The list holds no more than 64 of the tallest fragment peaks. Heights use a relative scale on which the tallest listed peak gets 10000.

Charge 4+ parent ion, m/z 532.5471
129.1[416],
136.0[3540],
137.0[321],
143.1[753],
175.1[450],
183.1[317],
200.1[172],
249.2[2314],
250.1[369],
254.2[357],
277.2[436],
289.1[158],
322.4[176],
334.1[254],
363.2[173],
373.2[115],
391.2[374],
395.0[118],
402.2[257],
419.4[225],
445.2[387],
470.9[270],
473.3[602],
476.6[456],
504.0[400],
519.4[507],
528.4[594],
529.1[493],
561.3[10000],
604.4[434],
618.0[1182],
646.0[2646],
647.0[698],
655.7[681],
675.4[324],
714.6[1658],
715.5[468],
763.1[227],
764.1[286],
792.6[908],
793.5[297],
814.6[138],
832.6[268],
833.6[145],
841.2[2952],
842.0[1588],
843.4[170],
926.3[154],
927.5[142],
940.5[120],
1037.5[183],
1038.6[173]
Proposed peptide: YLGLPGVHPRPPPAAMALNR (confidence 99%)
Elemental formula: C97H155N29O23S
Calculated monoisotopic mass: 2126.1571 Da
Mass error: +1.0 ppm
Cleavages seen: 13 of 19
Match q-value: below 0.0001
Protein match: APC membrane recruitment protein 1 (Amer1, Q7TS75)
Protein positions: 876-895
Protein's organism: Mus musculus
Precursor neutral mass: 2126.159 Da
Order not shown by the fragments: Y1-L2, P9-R10, P11-A14, L18-N19
Fragment matches: 136.0 immonium Y, 175.1 y1, 249.2 a2, 277.2 b2, 334.1 b3, 402.2 y3, 473.3 y4, 519.4 y10 2+, 561.3 y16 3+, 604.4 y5, 618.0 y18 3+, 646.0 y12 2+, 675.4 y6, 714.6 y13 2+, 764.1 y14 2+, 792.6 y15 2+, 841.2 y16 2+, 1037.5 y10

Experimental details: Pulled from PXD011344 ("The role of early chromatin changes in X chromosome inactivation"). The sample originates from Mus musculus. The study examines the order of chromatin and transcription changes during X chromosome loss of activity, induced by doxycycline-driven Xist expression in female mouse embryonic stem cells. To find HDAC3 interaction partners, anti-FLAG immunoprecipitations from endogenously 3xFLAG-tagged HDAC3 cells were compared with untagged parental cells by label-free mass spectrometry, in five replicates each. Experimental condition: strain: TX1072 female embryonic stem cell line or derived clone; material: embryonic stem cell nuclear extract; extract: anti-FLAG immunoprecipitation, on-bead digest. Proteins were proteolysed with trypsin. Instrument = Orbitrap Fusion; fragmentation = HCD. The fragment scans are low resolution (about ±0.5 m/z).